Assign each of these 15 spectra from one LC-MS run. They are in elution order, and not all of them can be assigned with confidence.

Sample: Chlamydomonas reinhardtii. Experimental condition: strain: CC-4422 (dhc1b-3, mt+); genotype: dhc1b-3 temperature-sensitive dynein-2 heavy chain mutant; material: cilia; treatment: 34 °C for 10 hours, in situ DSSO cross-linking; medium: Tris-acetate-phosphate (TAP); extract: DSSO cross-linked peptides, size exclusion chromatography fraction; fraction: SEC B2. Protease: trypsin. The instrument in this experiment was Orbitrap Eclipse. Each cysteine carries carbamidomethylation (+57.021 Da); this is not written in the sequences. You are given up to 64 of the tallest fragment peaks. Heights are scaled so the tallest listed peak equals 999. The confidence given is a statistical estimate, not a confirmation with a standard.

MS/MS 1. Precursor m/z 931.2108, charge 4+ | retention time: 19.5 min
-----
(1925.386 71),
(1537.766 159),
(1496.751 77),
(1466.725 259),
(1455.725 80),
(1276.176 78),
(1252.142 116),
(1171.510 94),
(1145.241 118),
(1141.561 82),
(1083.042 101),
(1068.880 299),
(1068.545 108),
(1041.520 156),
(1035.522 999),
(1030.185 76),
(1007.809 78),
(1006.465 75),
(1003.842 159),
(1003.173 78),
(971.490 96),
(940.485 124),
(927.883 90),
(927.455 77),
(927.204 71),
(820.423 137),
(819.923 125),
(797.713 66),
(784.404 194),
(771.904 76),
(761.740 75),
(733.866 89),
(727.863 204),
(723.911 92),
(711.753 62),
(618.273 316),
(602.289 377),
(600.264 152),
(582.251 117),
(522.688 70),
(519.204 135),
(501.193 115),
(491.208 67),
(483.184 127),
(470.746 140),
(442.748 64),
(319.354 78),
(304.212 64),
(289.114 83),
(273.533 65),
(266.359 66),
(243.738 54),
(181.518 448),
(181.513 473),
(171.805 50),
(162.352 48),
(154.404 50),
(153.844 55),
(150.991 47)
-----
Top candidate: SGGSTEVPPPQHYQPTLTGHIAPLDNSPLQPSEGGR
Confidence: 90%
Elemental formula: C161H249N47O55 | Mass error: +0.2 ppm | Intensity explained: 46% | Bonds covered: 11 of 35
Fragment ions: 289.114 = b4; 470.746 = y9²⁺; 491.208 = a6; 501.193 = b6-H2O; 519.204 = b6; 600.264 = b7-H2O; 602.289 = y6; 618.273 = b7; 733.866 = y14²⁺; 940.485 = y9; 1003.173 = y28³⁺; 1035.522 = y29³⁺; 1068.545 = y30³⁺; 1068.880 = y30³⁺ M+1; 1141.561 = y11; 1455.725 = y27²⁺; 1466.725 = y14; 1496.751 = b29²⁺; 1537.766 = y15

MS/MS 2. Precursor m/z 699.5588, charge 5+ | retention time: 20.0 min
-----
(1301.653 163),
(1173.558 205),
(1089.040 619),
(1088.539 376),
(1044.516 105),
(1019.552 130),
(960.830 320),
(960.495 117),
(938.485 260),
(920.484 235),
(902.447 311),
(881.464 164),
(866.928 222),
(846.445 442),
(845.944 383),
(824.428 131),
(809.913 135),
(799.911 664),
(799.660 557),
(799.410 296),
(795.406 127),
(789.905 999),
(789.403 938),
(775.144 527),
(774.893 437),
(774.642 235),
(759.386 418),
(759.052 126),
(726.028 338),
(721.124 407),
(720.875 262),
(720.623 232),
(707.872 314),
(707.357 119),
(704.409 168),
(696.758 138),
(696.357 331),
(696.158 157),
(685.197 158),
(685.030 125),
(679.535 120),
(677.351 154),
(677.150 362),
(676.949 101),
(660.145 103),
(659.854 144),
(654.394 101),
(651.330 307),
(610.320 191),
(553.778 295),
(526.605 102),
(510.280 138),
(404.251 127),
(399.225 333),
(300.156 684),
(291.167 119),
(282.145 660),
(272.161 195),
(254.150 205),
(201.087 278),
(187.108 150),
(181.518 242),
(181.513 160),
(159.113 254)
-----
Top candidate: [Acetyl]-ASVVSEPHKELVGGGENAIYIKECTELHLGSK
Confidence: 99%
Elemental formula: C152H245N41O51S | Mass error: +0.5 ppm | Intensity explained: 66% | Bonds covered: 19 of 31
Fragment ions: 159.113 = internal-SV-CO; 187.108 = internal-SV; 201.087 = b2; 272.161 = a3; 282.145 = b3-H2O; 291.167 = y3; 300.156 = b3; 399.225 = b4; 404.251 = y4; 526.605 = y13³⁺; 553.778 = b10²⁺; 610.320 = b11²⁺; 651.330 = y11²⁺; 654.394 = y6; 659.854 = b12²⁺; 676.949 = y31⁵⁺; 677.150 = y31⁵⁺ M+1; 677.351 = y31⁵⁺ M+2; 696.158 = precursor-NH3⁵⁺; 696.357 = precursor-NH3⁵⁺ M+1; 704.409 = internal-PHKELV; 707.872 = y12²⁺; 726.028 = y20³⁺; 759.052 = y21³⁺; 789.403 = y13²⁺; 789.905 = y13²⁺ M+1; 809.913 = b16²⁺; 845.944 = y14²⁺; 846.445 = y14²⁺ M+1; 866.928 = b17²⁺; 881.464 = y15²⁺; 902.447 = b18²⁺; 938.485 = y16²⁺; 960.495 = y26³⁺; 960.830 = y26³⁺ M+1; 1044.516 = y9; 1088.539 = y20²⁺; 1089.040 = y20²⁺ M+1; 1173.558 = y10; 1301.653 = y11

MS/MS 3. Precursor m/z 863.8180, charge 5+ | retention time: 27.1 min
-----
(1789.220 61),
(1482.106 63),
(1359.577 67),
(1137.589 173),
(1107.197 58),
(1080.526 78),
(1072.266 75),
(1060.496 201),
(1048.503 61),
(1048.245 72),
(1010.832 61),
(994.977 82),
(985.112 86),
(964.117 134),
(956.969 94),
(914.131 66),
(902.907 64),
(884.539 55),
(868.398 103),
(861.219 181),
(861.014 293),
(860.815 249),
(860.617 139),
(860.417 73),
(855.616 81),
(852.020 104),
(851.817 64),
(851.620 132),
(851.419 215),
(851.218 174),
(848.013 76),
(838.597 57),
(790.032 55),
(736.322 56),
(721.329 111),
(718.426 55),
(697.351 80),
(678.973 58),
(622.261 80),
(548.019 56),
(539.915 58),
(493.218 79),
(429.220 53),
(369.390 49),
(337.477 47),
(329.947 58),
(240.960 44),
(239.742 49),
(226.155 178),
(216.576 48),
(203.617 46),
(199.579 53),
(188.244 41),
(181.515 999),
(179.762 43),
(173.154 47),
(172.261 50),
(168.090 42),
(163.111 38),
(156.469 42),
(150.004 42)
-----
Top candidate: KPDAGEVNLNVPKPELVQGMGAHMAANEEYEKFVEGGM[Oxidation]GR
Confidence: 60%
Fragment ions: 226.155 = b2; 429.220 = y5-CH4SO; 493.218 = y5; 622.261 = y6; 697.351 = b7; 721.329 = y7; 860.417 = precursor-NH3⁵⁺; 860.617 = precursor-NH3⁵⁺ M+1; 860.815 = precursor-NH3⁵⁺ M+2; 861.014 = precursor-NH3⁵⁺ M+3; 868.398 = y8; 985.112 = y27³⁺; 1107.197 = b31³⁺; 1137.589 = b11

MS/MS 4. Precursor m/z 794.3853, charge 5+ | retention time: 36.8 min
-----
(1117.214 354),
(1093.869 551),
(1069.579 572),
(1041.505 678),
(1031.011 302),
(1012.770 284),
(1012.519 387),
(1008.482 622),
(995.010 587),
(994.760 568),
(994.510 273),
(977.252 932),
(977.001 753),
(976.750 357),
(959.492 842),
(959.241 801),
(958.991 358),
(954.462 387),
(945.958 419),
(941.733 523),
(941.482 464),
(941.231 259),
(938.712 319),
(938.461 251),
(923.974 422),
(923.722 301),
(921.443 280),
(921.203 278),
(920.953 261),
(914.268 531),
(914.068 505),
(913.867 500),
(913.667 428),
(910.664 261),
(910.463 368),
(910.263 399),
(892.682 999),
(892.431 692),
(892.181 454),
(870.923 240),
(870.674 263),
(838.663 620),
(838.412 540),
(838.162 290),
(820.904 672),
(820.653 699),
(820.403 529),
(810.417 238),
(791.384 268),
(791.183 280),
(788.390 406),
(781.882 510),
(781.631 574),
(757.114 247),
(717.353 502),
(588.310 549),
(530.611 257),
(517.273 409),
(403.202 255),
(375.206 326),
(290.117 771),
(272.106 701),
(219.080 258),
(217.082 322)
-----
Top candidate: MSALSEAGVVYVM[Oxidation]THDSIGLGEDGPTHQPIEHLASFR
Confidence: 90%
Elemental formula: C172H267N47O57S2 | Mass error: +0.5 ppm | Intensity explained: 21% | Bonds covered: 11 of 36
Fragment ions: 219.080 = b2; 272.106 = b3-H2O; 290.117 = b3; 375.206 = a4; 403.202 = b4; 530.611 = y14³⁺; 838.412 = y23³⁺; 945.958 = y17²⁺; 1008.482 = y27³⁺; 1031.011 = y19²⁺; 1041.505 = y28³⁺; 1069.579 = y9; 1117.214 = y31³⁺

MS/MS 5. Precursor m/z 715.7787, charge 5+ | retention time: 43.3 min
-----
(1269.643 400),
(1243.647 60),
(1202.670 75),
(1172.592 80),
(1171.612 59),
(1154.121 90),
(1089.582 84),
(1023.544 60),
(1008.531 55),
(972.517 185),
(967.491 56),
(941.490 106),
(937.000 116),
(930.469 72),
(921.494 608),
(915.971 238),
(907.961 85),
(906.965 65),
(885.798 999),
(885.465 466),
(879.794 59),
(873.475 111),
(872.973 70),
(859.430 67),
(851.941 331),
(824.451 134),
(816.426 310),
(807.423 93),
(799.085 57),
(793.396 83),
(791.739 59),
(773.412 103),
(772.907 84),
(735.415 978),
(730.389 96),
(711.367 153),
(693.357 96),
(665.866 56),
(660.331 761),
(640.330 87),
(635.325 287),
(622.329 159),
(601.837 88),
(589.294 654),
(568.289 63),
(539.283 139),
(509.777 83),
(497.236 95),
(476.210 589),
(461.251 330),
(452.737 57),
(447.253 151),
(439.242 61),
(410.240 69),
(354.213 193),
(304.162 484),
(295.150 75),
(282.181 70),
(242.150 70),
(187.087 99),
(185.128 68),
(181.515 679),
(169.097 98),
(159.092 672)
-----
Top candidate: KPQPGNLWPALQETAIQASFKPPTSNIALGDER
Confidence: 99%
Elemental formula: C160H252N44O49 | Mass error: -0.2 ppm | Intensity explained: 83% | Bonds covered: 21 of 32
Fragment ions: 159.092 = imm. W; 169.097 = b3-NH3²⁺; 185.128 = internal-AL; 242.150 = internal-LQ; 282.181 = internal-PAL; 295.150 = y5²⁺; 304.162 = y2; 354.213 = b3; 410.240 = internal-PALQ; 452.737 = b8-NH3²⁺; 461.251 = b8²⁺; 476.210 = y4; 497.236 = internal-PPTSN; 509.777 = b9²⁺; 539.283 = internal-PALQE; 568.289 = internal-PGNLW; 589.294 = y5; 601.837 = b11²⁺; 622.329 = b6; 635.325 = y12²⁺; 640.330 = internal-PALQET; 660.331 = y6; 665.866 = b12²⁺; 730.389 = b13²⁺; 735.415 = b7; 772.907 = y14²⁺; 773.412 = y7; 791.739 = y22³⁺; 807.423 = b15-H2O²⁺; 816.426 = b15²⁺; 851.941 = y16²⁺; 872.973 = b16²⁺; 873.475 = b16²⁺ M+1; 885.465 = y25³⁺; 885.798 = y25³⁺ M+1; 906.965 = y17-H2O²⁺; 915.971 = y17²⁺; 921.494 = b8; 937.000 = b17²⁺; 972.517 = b18²⁺; 1089.582 = b10; 1172.592 = y11; 1202.670 = b11; 1243.647 = y23²⁺; 1269.643 = y12

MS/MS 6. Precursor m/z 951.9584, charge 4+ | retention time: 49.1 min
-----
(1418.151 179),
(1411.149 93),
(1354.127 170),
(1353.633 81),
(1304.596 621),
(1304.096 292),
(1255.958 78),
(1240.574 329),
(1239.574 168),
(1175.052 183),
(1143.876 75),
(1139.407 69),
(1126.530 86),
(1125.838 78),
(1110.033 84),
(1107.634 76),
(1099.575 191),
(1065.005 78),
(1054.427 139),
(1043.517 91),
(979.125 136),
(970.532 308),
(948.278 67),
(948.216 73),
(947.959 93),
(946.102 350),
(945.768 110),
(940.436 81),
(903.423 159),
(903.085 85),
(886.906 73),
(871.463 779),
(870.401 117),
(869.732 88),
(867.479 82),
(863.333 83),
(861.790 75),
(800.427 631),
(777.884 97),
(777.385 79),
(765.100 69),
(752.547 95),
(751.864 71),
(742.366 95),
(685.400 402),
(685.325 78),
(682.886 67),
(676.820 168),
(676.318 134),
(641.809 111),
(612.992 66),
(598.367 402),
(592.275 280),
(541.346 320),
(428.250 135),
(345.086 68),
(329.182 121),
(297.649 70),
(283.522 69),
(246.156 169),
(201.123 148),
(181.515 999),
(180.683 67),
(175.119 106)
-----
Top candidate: TPSTSAHVMAEAVSLAGGLAHDGGMEEVEVADSGPVVAR
Confidence: 90%
Elemental formula: C159H258N46O58S2 | Mass error: -1.3 ppm | Intensity explained: 62% | Bonds covered: 16 of 38
Fragment ions: 175.119 = y1; 201.123 = internal-SL; 246.156 = y2; 329.182 = internal-SLAG; 541.346 = y5; 592.275 = b12²⁺; 598.367 = y6; 641.809 = b13²⁺; 676.318 = b14-H2O²⁺; 676.820 = b14-H2O²⁺ M+1; 685.325 = b14²⁺; 685.400 = y7; 777.385 = b16²⁺; 777.884 = b16²⁺ M+1; 800.427 = y8; 869.732 = b27³⁺; 871.463 = y9; 945.768 = b29³⁺; 946.102 = b29³⁺ M+1; 970.532 = y10; 1099.575 = y11; 1126.530 = y23²⁺; 1175.052 = b25²⁺; 1239.574 = b26²⁺; 1304.096 = b27²⁺; 1304.596 = b27²⁺ M+1; 1353.633 = b28²⁺; 1354.127 = b28²⁺ M+1; 1418.151 = b29²⁺

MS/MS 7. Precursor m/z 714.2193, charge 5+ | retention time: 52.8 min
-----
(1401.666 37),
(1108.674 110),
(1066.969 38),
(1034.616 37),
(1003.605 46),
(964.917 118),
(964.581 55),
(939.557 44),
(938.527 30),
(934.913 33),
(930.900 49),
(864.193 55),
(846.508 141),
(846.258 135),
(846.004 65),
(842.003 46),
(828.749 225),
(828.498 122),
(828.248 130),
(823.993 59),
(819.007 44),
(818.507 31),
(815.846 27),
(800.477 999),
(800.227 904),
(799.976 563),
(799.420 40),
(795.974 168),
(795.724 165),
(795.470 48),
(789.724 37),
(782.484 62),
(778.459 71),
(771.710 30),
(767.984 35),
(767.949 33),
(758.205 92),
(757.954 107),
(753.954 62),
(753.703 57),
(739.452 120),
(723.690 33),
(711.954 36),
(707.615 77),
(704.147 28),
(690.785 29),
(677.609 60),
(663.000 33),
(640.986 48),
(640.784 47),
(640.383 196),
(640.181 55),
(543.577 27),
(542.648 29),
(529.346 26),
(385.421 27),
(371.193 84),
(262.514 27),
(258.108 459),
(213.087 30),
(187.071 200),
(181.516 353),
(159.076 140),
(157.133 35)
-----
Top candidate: DAALPAHTSIFVKPIKNQTAWRPVLGILQLLR
Confidence: 90%
Elemental formula: C166H272N46O41 | Mass error: -0.3 ppm | Intensity explained: 22% | Bonds covered: 12 of 31
Fragment ions: 159.076 = a2; 187.071 = b2; 258.108 = b3; 371.193 = b4; 529.346 = y4; 739.452 = y19³⁺; 767.984 = y13²⁺; 818.507 = y14²⁺; 819.007 = y14²⁺ M+1; 864.193 = y22³⁺; 930.900 = y24³⁺; 939.557 = y16²⁺; 964.581 = y25³⁺; 964.917 = y25³⁺ M+1; 1003.605 = y17²⁺; 1108.674 = y19²⁺

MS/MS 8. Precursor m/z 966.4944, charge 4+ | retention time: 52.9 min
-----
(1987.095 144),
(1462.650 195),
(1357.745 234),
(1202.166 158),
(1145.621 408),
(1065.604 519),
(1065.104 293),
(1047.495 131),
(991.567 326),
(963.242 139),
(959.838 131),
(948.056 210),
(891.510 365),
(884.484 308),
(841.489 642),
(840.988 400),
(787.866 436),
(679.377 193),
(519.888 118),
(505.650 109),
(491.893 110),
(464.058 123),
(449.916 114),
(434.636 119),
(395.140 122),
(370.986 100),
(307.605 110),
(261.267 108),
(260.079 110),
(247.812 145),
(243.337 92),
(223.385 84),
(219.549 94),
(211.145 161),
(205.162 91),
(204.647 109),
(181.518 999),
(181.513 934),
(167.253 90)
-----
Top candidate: AVSDPERFSGPCSALCFSLTPILPTFKPPGATTAAAK
Confidence: 60%
Fragment ions: 395.140 = internal-CFS; 679.377 = y14²⁺; 787.866 = b15²⁺; 840.988 = y17²⁺; 841.489 = y17²⁺ M+1; 884.484 = y10; 891.510 = y18²⁺; 948.056 = y19²⁺; 991.567 = y20²⁺; 1065.104 = y21²⁺; 1065.604 = y21²⁺ M+1; 1357.745 = y14

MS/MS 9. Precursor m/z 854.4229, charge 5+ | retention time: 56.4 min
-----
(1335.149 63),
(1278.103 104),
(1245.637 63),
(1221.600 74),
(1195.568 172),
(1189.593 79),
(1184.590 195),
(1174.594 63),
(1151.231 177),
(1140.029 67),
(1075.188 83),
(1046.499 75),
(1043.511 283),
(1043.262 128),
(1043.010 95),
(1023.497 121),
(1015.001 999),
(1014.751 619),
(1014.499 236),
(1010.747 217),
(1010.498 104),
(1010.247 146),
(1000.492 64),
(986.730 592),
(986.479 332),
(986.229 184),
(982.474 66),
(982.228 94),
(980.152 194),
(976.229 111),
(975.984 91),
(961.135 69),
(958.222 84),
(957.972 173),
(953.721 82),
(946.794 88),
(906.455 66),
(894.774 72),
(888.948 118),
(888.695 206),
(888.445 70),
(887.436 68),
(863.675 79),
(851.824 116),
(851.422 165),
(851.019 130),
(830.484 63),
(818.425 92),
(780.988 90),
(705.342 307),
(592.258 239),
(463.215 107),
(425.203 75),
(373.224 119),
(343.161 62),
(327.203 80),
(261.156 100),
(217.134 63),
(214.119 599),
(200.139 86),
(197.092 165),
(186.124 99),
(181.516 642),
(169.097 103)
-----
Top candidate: VNIDFEPFKPINTSLYLCDNKFHTEALNELLESDNK
Confidence: 90%
Elemental formula: C191H291N47O62S | Mass error: -0.1 ppm | Intensity explained: 23% | Bonds covered: 10 of 35
Fragment ions: 186.124 = a2; 197.092 = b2-NH3; 214.119 = b2; 261.156 = y2; 327.203 = b3; 343.161 = internal-NID; 373.224 = internal-PFK; 425.203 = b4-NH3; 463.215 = y4; 592.258 = y5; 705.342 = y6; 818.425 = y7; 851.019 = precursor-NH3⁵⁺; 1174.594 = y10; 1195.568 = y20²⁺; 1245.637 = y11

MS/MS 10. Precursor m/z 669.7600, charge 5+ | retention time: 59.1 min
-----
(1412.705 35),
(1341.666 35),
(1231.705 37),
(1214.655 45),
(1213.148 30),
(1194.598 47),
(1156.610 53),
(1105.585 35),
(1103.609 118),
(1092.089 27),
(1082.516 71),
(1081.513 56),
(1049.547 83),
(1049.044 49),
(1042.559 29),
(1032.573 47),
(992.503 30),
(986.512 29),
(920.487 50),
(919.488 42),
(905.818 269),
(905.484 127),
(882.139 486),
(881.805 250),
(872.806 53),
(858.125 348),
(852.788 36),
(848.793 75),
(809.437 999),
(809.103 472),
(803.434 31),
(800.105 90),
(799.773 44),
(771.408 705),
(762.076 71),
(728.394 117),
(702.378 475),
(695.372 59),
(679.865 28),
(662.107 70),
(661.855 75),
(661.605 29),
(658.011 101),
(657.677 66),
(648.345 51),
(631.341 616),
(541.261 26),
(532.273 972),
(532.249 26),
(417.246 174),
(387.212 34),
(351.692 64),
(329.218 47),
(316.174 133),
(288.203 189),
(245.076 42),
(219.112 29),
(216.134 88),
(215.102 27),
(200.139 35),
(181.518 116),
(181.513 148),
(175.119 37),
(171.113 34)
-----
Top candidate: SKIQDSLFLAKPTFCPHLVEIFAAVDEIR
Confidence: 99%
Elemental formula: C154H242N38O43S | Mass error: -0.1 ppm | Intensity explained: 83% | Bonds covered: 18 of 28
Fragment ions: 171.113 = internal-AV; 175.119 = y1; 200.139 = internal-AK; 215.102 = internal-VD; 216.134 = b2; 219.112 = internal-FA; 245.076 = internal-DE; 288.203 = y2; 316.174 = y5²⁺; 329.218 = b3; 351.692 = y6²⁺; 387.212 = y7²⁺; 417.246 = y3; 532.273 = y4; 631.341 = y5; 657.677 = b17³⁺; 658.011 = b17³⁺ M+1; 695.372 = b18³⁺; 702.378 = y6; 728.394 = b19³⁺; 771.408 = b20³⁺; 809.103 = b21³⁺; 809.437 = y21³⁺; 858.125 = b22³⁺; 881.805 = b23³⁺; 882.139 = b23³⁺ M+1; 905.484 = b24³⁺; 905.818 = b24³⁺ M+1; 919.488 = b8; 920.487 = y8; 1032.573 = b9; 1042.559 = b18²⁺; 1092.089 = b19²⁺; 1103.609 = b10; 1156.610 = b20²⁺; 1213.148 = b21²⁺; 1231.705 = b11

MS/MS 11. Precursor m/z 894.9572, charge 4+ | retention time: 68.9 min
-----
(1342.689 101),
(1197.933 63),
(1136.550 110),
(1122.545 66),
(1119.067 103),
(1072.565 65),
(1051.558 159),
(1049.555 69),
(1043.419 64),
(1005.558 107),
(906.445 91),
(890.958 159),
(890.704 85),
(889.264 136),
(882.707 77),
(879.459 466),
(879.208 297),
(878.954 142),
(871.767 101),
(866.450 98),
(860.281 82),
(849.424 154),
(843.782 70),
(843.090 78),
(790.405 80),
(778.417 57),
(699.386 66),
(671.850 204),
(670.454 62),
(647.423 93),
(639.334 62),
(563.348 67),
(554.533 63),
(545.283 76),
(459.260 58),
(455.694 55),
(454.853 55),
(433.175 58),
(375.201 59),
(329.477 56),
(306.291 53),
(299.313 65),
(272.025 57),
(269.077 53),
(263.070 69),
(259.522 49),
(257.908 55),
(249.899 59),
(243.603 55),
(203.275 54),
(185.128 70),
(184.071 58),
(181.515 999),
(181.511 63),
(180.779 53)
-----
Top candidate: DM[Oxidation]VALKDLLTERLEDYALEPGHSAMDLVLFR
Confidence: 60%
Fragment ions: 263.070 = b2; 433.175 = b4; 647.423 = y5; 671.850 = y12²⁺; 871.767 = b23³⁺; 878.954 = precursor-CH4SO⁴⁺; 879.208 = precursor-CH4SO⁴⁺ M+1; 879.459 = precursor-CH4SO⁴⁺ M+2; 890.704 = precursor-NH3⁴⁺; 890.958 = precursor-NH3⁴⁺ M+1; 1051.558 = y9; 1072.565 = y28³⁺; 1342.689 = y12

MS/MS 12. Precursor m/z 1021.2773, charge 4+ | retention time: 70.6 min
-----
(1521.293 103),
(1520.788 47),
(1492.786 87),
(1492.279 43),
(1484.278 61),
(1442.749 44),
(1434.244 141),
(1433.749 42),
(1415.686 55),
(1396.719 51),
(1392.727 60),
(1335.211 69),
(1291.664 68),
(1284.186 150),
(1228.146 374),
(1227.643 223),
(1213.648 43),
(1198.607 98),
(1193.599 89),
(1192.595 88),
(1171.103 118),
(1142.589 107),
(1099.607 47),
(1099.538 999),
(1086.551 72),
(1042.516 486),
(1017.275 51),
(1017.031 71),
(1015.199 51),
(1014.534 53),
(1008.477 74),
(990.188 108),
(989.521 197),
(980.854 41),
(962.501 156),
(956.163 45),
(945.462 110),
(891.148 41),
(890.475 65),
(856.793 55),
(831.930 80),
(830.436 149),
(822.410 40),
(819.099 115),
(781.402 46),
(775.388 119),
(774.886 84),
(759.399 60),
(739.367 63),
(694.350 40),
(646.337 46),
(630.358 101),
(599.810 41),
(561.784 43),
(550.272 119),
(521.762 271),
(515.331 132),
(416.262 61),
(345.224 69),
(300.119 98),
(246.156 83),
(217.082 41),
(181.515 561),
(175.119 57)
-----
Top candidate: LTHGGLDQADLAVGEALMLQHIGLLTDTVGPDAEDVAVAR
Confidence: 99%
Elemental formula: C176H289N49O60S | Mass error: +0.3 ppm | Intensity explained: 68% | Bonds covered: 23 of 39
Fragment ions: 175.119 = y1; 217.082 = internal-TD; 246.156 = y2; 345.224 = y3; 416.262 = y4; 515.331 = y5; 521.762 = y10²⁺; 550.272 = y11²⁺; 599.810 = y12²⁺; 630.358 = y6; 646.337 = b13²⁺; 694.350 = b7; 739.367 = b15²⁺; 759.399 = y7; 774.886 = b16²⁺; 775.388 = b16²⁺ M+1; 822.410 = b8; 830.436 = y8; 945.462 = y9; 1008.477 = b10; 1042.516 = y10; 1099.538 = y11; 1142.589 = b22²⁺; 1171.103 = b23²⁺; 1192.595 = b12; 1193.599 = b12 M+1; 1198.607 = y12; 1227.643 = b24²⁺; 1228.146 = b24²⁺ M+1; 1284.186 = b25²⁺; 1291.664 = b13; 1433.749 = b28-H2O²⁺; 1434.244 = b28-NH3²⁺; 1442.749 = b28²⁺; 1492.279 = b29²⁺; 1492.786 = b29²⁺ M+1; 1520.788 = b30²⁺; 1521.293 = b30²⁺ M+1

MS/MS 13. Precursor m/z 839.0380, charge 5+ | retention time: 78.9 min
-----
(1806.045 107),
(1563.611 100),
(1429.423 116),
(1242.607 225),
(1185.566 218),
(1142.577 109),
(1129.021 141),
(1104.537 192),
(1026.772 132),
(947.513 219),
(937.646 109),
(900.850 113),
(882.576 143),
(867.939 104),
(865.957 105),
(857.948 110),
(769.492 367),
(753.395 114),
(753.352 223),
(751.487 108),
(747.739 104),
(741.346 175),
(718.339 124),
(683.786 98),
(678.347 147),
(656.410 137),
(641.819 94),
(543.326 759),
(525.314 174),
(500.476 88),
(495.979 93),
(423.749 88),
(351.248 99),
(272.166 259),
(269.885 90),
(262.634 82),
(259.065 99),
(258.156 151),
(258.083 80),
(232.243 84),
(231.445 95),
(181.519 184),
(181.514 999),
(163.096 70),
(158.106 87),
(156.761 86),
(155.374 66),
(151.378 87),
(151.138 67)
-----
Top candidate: DKSFSINAGGDELTDAQHIQELIEQIDLNNILIPIGTR
Confidence: 60%
Fragment ions: 258.156 = y2-H2O; 272.166 = y5²⁺; 525.314 = y5-H2O; 543.326 = y5; 656.410 = y6; 678.347 = b6; 718.339 = b14²⁺; 751.487 = y7-H2O; 769.492 = y7; 882.576 = y8; 1129.021 = b21²⁺; 1185.566 = b22²⁺

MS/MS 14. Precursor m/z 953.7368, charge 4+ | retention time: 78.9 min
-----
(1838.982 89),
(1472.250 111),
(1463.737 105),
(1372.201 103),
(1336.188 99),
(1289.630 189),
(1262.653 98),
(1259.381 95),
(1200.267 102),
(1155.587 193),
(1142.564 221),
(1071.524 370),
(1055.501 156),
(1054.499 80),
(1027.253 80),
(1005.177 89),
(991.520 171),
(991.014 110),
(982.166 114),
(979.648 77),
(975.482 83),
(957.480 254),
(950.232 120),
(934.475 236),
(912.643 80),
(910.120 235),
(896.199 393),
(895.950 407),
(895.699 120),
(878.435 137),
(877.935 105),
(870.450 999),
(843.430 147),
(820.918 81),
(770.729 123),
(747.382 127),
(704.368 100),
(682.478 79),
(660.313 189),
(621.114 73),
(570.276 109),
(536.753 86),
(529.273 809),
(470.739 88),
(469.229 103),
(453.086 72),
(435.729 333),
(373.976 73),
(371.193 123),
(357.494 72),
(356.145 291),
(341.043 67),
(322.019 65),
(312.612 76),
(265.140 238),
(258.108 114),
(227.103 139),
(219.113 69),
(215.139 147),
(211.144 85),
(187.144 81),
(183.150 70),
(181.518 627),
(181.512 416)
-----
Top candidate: LTPEEITPEQFLVERDALLQEAFANSPLMPGAER
Confidence: 90%
Elemental formula: C169H267N43O55S | Mass error: +1.1 ppm | Intensity explained: 42% | Bonds covered: 9 of 33
Fragment ions: 187.144 = a2; 215.139 = b2; 258.108 = internal-GAE; 265.140 = y5²⁺; 356.145 = internal-PEE; 371.193 = internal-LQE; 435.729 = y8²⁺; 469.229 = internal-PEEI; 529.273 = y5; 570.276 = b5; 660.313 = y6; 870.450 = y8; 957.480 = y9; 1054.499 = y10-NH3; 1071.524 = y10; 1142.564 = y11; 1289.630 = y12

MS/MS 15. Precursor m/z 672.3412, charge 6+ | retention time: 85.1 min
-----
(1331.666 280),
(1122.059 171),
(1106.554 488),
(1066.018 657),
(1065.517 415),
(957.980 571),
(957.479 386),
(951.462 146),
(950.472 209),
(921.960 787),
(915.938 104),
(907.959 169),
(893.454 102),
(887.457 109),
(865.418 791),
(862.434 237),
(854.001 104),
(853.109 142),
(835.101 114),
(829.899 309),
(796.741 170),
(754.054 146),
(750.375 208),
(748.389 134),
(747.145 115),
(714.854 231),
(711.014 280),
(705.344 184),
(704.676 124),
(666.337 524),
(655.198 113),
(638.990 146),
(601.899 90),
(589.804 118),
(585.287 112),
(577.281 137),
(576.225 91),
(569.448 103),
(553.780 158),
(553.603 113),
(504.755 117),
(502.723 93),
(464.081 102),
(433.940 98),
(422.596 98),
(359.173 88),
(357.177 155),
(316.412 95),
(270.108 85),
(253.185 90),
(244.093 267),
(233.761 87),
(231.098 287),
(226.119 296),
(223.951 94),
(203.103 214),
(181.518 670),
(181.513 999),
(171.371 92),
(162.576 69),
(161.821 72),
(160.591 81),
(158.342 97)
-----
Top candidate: TEGAAGGAGTRREDVVMAIATDLLDQVPQPFNLEEVMK
Confidence: 90%
Elemental formula: C172H282N48O59S2 | Mass error: +1.3 ppm | Intensity explained: 54% | Bonds covered: 11 of 37
Fragment ions: 203.103 = a2; 226.119 = internal-PQ; 231.098 = b2; 244.093 = internal-DQ; 270.108 = b3-H2O; 357.177 = internal-LDQ; 359.173 = internal-PFN; 553.603 = b17³⁺; 553.780 = y9²⁺; 577.281 = b18³⁺; 666.337 = y11²⁺; 748.389 = y6; 829.899 = b17²⁺; 862.434 = y7; 865.418 = b18²⁺; 921.960 = b19²⁺; 957.479 = b20²⁺; 957.980 = b20²⁺ M+1; 1065.517 = b22²⁺; 1066.018 = b22²⁺ M+1; 1106.554 = y9; 1122.059 = b23²⁺; 1331.666 = y11